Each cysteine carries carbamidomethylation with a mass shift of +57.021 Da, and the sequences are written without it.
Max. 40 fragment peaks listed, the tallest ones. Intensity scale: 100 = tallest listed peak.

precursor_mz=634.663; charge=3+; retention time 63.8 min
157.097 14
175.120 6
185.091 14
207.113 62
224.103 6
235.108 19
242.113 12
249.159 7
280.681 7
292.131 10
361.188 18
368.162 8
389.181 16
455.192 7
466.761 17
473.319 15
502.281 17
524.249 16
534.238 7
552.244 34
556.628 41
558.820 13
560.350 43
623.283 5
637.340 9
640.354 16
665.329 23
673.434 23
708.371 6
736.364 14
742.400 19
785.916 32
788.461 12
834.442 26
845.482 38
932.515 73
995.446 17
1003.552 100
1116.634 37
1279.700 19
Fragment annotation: 1003.552 (y_10+), 932.515 (y_9+), 207.113 (a_2+), 560.350 (y_5+), 556.628 (y_16+++), 845.482 (y_8+), 1116.634 (y_11+), 552.244 (int. PSGFY), 785.916 (y_15++), 834.442 (y_16++), 665.329 (int. PSGFYI), 673.434 (y_6+), 1279.700 (y_12+), 235.108 (b_2+), 742.400 (y_14++), 502.281 (y_10++), 466.761 (y_9++), 389.181 (int. PSGF), 640.354 (y_12++), 473.319 (y_4+), 157.097 (int. PS-CO), 185.091 (int. PS), 558.820 (y_11++), 788.461 (y_7+), 242.113 (int. PSG), 292.131 (int. SGF), 368.162 (int. GFY), 455.192 (int. SGFY), 280.681 (y_5++), 175.120 (y_1+), 224.103 (int. PSG-H2O), 623.283 (b_6+)
Potential peptides:
#1 YAPSGFYIASGDISGKLR (near certain, 99%)
Intensity explained: 89%; Bonds covered: 13 of 17; Source protein: WD repeat-containing protein 1 (Wdr1, O88342); Position in protein: 66-83; Organism: Mus musculus; Order taken from the database: Y1-A2, G5-F6, G15-L17

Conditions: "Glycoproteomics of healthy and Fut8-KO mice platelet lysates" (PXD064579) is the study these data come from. Origin (species): Mus musculus. Experimental condition: material: platelet lysate; extract: HILIC glycopeptide enrichment of tryptic peptides. The peptides come from proteins digested with trypsin. Run on Orbitrap Exploris 480, fragmented with HCD.